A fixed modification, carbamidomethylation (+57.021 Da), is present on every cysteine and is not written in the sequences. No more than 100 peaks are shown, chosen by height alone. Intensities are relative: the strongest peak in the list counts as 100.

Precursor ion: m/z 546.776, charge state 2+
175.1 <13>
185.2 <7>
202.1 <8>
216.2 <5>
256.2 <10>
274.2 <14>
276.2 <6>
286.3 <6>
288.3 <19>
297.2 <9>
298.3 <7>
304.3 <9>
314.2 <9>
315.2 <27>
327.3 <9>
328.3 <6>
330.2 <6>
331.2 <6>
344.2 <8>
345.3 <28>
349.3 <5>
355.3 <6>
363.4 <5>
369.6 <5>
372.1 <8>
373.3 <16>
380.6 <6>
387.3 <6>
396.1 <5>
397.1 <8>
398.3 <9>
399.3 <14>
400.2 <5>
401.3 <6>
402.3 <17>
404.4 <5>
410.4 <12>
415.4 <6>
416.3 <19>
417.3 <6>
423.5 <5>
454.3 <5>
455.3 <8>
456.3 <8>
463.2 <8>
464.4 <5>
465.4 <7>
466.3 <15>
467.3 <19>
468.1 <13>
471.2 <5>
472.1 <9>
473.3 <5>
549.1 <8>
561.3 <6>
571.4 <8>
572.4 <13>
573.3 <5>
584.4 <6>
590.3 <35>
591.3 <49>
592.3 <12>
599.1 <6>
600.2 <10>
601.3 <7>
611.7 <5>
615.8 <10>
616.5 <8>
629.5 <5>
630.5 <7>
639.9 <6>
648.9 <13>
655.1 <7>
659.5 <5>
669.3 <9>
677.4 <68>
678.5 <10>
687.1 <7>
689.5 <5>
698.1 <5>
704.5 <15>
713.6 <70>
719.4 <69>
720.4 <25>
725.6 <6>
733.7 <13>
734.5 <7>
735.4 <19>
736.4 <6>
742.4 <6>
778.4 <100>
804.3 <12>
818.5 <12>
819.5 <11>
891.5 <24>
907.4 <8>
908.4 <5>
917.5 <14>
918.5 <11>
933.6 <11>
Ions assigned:
ion	m/z
y1 +R	175.1
y2 +V	274.2
y3 +Q	402.3
y5 +GM	590.3
y6 +S	677.4
y7 +T	778.4
y8 +L	891.5
b2 +NS	202.1
b3 +L	315.2
b4 +T	416.3
y2-H2O	256.2
b2-NH3	185.2
b3-H2O	297.2
b4-H2O	398.3
b4-NH3	399.3
b4-NH3 isotope	400.2
b4 isotope	417.3
y6 isotope	678.5
Matches:
1. NSLTSGMQVR	99%
Modified residues: none
Formula: C43H77N15O16S
Calculated monoisotopic mass: 1091.5393 Da
Precursor neutral mass: 1091.537 Da

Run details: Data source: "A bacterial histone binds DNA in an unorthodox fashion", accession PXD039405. Sample conditions: organism: Bdellovibrio bacteriovorus; material: cells; extract: sucrose gradient top fraction (soluble cytosolic proteins); method: LTQ Orbitrap Velos, CID, 120 min stepped gradient. The digesting enzyme was trypsin. The fragmentation method was CID. Expect fragment mass errors of up to 0.5 m/z.